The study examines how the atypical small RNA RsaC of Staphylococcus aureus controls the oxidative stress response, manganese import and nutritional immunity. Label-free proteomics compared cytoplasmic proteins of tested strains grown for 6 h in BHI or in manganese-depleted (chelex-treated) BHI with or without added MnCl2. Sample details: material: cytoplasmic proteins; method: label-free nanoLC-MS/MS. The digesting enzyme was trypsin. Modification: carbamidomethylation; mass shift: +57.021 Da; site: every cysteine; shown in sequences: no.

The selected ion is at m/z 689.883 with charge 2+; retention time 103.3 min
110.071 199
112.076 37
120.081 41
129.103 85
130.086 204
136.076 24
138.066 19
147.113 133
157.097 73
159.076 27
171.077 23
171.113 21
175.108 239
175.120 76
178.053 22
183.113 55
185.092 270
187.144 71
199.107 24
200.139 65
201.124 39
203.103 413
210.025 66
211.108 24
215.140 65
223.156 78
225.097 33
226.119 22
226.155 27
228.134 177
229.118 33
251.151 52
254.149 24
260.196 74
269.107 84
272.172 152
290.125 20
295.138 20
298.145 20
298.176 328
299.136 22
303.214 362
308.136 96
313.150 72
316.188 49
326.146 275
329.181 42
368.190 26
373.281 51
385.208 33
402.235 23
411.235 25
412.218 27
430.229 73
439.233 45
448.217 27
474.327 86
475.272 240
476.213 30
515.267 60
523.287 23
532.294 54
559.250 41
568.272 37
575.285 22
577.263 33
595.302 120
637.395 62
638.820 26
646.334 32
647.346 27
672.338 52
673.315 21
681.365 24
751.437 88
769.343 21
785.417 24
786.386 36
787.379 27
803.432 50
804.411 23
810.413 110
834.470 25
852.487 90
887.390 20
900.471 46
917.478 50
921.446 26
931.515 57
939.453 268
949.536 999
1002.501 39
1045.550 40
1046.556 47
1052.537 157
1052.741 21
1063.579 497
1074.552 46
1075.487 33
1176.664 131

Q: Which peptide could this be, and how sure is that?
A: TTINPTNYTLLK 99%

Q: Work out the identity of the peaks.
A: y1-H2O (129.103), y1-NH3 (130.086), imm. Y (136.076), y1 (147.113), internal PT-CO (171.113), a2 (175.108), b2-H2O (185.092), internal TI-CO (187.144), internal PT (199.107), internal IN-CO (200.139), b2 (203.103), internal TI (215.140), internal IN (228.134), y2 (260.196), internal NPT-H2O (295.138), b3-H2O (298.176), internal NPT (313.150), b3 (316.188), internal TIN (329.181), y3 (373.281), a4 (402.235), b4-H2O (412.218), b4 (430.229), y4 (474.327), y8^2+ (475.272), internal PTNY (476.213), y9-H2O^2+ (523.287), y9^2+ (532.294), internal PTNYT (577.263), y5 (637.395), precursor-NH3^2+ (681.365), y6 (751.437), y7-H2O (834.470), y7 (852.487), y8 (949.536), y9-NH3 (1046.556), y9 (1063.579), y10 (1176.664)

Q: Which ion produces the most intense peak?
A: mz=949.536; ion=y8; description=the last 8 residues (PTNYTLLK), charge 1+